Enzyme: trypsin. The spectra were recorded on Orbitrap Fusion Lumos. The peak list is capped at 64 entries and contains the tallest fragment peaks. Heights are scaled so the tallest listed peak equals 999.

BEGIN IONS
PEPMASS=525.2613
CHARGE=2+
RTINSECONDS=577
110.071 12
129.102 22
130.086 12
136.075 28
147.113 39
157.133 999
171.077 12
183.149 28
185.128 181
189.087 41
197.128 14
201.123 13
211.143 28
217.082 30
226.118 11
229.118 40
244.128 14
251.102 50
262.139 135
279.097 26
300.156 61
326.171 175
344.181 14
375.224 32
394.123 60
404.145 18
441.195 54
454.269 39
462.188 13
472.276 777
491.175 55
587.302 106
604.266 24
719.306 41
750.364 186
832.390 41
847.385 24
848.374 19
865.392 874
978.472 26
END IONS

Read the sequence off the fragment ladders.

Taking the precursor at m/z 525.2613 with its charge of 2+, we get a neutral mass of 1048.508 Da.

y ions: C-terminus first, starting mass water plus a proton (19.018):
y1 147.113: +128.095 = K
y2 262.139: +115.026 = D
y3 375.224: +113.085 = L/I
y4 472.276: +97.052 = P
y5 587.302: +115.026 = D
y6 750.364: +163.062 = Y
y7 865.392: +115.028 = D
y8 978.472: +113.080 = L/I
MH+ minus the last y ion: 71.04 = A

Beginning at a proton (1.007), read the b ions from the N-terminus:
b2 185.128: +184.121 = a gap, perhaps A + L/I
b3 300.156: +115.028 = D

The assignment is AIDYDPLDK, and calculation gives its mass as 1048.508 Da. The ladders do not distinguish L from I.

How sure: near certain
Ion assignments: y_1-H2O = 129.102, y_1-NH3 = 130.086, imm(Y) = 136.075, y_1 = 147.113, a_2 = 157.133, internal PL-CO = 183.149, b_2 = 185.128, internal ID-CO = 201.123, internal PL = 211.143, internal ID = 229.118, y_2-H2O = 244.128, internal DY-CO = 251.102, y_2 = 262.139, internal DY = 279.097, b_3 = 300.156, internal DPL = 326.171, y_3 = 375.224, internal DYD = 394.123, internal DPLD = 441.195, y_4-H2O = 454.269, y_4 = 472.276, internal DYDP = 491.175, y_5 = 587.302, y_6 = 750.364, y_7-H2O = 847.385, y_7 = 865.392, y_8 = 978.472